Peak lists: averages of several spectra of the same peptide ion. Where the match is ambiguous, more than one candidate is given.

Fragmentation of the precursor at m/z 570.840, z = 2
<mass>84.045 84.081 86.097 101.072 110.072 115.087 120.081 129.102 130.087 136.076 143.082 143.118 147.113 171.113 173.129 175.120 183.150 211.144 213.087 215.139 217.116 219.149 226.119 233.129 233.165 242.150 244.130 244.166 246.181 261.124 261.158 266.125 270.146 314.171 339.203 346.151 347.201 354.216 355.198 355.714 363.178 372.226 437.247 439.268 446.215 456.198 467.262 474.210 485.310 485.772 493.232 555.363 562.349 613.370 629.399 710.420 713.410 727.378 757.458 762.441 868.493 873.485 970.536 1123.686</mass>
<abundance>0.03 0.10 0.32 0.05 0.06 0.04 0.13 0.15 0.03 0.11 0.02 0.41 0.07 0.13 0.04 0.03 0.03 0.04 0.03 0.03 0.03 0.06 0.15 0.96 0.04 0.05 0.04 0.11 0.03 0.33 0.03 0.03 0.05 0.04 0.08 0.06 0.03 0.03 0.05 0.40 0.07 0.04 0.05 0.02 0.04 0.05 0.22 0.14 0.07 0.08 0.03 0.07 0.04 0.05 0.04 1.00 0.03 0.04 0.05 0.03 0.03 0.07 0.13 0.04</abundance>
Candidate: AALQQAQALVK
Probability: 90%
Also possible: n/a
Monoisotopic mass: 1139.6663 Da; Share of listed intensity explained: 14%; Backbone bonds with an ion: 5 of 10
Peak assignments: {"84.045": "imm Q-NH3", "84.081": "imm K-NH3", "86.097": "imm L/I", "101.072": "imm Q", "115.087": "a2+", "129.102": "y1-H2O+", "130.087": "y1-NH3+", "143.082": "b2+", "147.113": "y1+", "246.181": "y2+", "629.399": "y6+", "757.458": "y7+", "868.493": "y8-NH3+"}

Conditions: The sample material stems from Escherichia coli. Note that fragmentation was by HCD.